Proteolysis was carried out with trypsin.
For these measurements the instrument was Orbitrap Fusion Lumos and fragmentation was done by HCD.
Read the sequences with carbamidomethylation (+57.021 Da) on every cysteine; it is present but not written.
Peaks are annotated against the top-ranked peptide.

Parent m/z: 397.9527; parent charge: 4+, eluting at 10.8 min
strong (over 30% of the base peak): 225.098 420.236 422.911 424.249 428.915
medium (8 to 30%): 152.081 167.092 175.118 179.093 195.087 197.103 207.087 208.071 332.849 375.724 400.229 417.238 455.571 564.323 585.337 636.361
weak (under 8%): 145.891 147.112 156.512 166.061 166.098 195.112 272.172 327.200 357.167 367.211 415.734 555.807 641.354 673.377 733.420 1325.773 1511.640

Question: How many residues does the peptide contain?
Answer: 13 residues in total.

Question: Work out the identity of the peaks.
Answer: 175.118 (y1+) | 195.112 (PP internal) | 197.103 (a2+) | 207.087 (b2-H2O+) | 225.098 (b2+) | 327.200 (y5++) | 367.211 (y6-NH3++) | 375.724 (y6++) | 400.229 (y3+) | 415.734 (y7-NH3++) | 424.249 (y7++) | 455.571 (y11+++) | 585.337 (y10-H3PO4++) | 636.361 (y5-NH3+) | 673.377 (PPPRPQ internal) | 733.420 (y6-NH3+)

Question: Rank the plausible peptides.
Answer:
* SHPPRS[+79.9663]PPPRPQR	99%